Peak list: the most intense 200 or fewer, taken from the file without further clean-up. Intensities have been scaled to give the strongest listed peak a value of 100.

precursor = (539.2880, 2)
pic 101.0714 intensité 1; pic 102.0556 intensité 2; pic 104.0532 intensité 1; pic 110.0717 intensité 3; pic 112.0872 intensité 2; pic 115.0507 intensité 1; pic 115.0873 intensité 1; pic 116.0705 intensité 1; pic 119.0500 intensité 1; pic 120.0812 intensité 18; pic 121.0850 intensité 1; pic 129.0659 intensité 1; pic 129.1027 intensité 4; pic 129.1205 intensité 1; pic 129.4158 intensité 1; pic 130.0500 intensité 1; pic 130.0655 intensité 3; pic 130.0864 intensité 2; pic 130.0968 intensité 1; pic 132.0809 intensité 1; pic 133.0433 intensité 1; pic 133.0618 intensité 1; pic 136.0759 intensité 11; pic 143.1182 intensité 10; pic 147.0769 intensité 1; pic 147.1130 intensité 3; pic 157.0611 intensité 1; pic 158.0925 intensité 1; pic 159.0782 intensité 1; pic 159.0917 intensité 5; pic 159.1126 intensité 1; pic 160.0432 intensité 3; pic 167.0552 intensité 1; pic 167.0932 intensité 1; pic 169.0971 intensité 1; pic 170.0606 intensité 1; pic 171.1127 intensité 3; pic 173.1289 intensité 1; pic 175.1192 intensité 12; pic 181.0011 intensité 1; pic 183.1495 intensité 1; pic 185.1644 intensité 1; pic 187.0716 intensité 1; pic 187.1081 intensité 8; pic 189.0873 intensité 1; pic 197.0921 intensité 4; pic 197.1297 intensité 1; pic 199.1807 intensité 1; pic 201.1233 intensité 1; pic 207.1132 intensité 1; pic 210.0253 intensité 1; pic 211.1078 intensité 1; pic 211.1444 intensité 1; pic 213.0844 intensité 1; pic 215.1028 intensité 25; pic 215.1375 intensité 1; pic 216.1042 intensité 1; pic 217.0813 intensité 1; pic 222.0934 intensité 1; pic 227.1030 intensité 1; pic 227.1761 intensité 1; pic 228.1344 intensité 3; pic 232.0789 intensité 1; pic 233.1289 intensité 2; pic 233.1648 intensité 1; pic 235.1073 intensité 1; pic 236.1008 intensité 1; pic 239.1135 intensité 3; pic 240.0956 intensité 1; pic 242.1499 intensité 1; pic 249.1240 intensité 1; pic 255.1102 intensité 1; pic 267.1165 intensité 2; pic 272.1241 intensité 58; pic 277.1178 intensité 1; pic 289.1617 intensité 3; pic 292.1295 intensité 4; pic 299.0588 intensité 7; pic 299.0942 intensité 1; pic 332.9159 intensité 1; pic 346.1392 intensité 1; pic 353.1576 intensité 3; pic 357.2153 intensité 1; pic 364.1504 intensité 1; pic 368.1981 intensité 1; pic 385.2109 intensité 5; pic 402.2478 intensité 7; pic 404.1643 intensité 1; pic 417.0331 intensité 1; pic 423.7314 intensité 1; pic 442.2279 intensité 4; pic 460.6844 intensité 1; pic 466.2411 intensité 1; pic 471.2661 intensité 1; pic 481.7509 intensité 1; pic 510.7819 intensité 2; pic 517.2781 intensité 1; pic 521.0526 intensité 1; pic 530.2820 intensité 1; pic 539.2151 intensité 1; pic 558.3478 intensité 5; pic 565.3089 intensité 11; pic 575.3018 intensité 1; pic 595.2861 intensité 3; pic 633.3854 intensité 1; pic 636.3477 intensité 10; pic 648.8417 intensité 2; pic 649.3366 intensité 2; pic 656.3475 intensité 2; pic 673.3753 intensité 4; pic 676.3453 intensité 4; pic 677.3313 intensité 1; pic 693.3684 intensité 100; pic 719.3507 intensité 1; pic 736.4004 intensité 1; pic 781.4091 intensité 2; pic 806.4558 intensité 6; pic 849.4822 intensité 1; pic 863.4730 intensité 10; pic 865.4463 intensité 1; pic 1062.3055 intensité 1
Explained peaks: 175.12 y1, 289.16 y2, 402.25 y3, 565.31 y4, 636.35 y5, 693.37 y6, 806.46 y7, 863.47 y8, 215.10 b2, 272.12 b3, 385.21 b4, 442.23 b5, 158.09 y1-NH3, 676.35 y6-NH3, 423.73 y8-NH3^2, 197.09 b2-H2O, 187.11 a2, 357.22 a4, 530.28 parent-H2O^2, 101.07 int(GA-CO), 129.07 int(GA), 143.12 int(GI-CO), 171.11 int(GI), 207.11 int(AY-CO), 228.13 int(LN), 235.11 int(AY), 242.15 int(IGA), 292.13 int(GAY), 112.09 imm. R-NH3, 136.08 imm. Y, 216.10 b2 iso1
Best candidate: [+27.9949]-SVGIGAYLNR 85%; else S[+27.9949]VGIGAYLNR 5%
The fragments leave the site open.
Modifications: formylation on the N-terminus
Molecular formula: C47H76N14O15
Error: -0.0 ppm
Bond coverage: 8 of 9
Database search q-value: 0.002
Source protein: Acetyl-CoA carboxylase, putative (Tb08.10K10.720, Q57YR7)
Position in protein: 1677-1686
Residues the ladder does not order: S1-V2

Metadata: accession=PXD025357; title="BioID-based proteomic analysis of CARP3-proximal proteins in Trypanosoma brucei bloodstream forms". The biological source of the sample is Trypanosoma brucei. Sample conditions: material: cells; time: bloodstream form. The digesting enzyme was trypsin. Instrument of acquisition: Q Exactive. The peak lists were processed by MaxQuant, which moves fragments of known charge to their 1+ m/z.